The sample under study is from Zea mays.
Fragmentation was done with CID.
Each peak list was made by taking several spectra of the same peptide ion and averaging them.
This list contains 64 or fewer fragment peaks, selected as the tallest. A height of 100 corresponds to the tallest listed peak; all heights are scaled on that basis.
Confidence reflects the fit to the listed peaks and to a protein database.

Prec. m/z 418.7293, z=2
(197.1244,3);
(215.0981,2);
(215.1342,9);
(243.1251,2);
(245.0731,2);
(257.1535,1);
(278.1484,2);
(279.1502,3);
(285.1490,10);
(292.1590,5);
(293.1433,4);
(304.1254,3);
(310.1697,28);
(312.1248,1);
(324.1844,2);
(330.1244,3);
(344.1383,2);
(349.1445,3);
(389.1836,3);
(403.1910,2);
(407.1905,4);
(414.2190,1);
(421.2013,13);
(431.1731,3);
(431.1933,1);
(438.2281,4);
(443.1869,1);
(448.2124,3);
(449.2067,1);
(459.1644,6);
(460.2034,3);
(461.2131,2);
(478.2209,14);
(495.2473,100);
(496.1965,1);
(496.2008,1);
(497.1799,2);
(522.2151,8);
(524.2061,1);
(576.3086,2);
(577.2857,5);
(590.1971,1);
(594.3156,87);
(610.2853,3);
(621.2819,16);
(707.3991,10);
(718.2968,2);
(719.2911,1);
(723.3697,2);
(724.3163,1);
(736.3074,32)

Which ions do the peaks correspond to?
ion	m/z
y2	310.1697
y3	438.2281
y4	495.2473
y5	594.3156
y6	707.3991
y2-H2O	292.1590
y2-NH3	293.1433
y3-NH3	421.2013
y4-NH3	478.2209
y5-NH3	577.2857
b3-H2O	324.1844
a2	215.1342
int. VGQ	285.1490
int. GQY	349.1445
int. VGQY	448.2124

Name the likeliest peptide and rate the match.
- ELVGQYK, probability 99%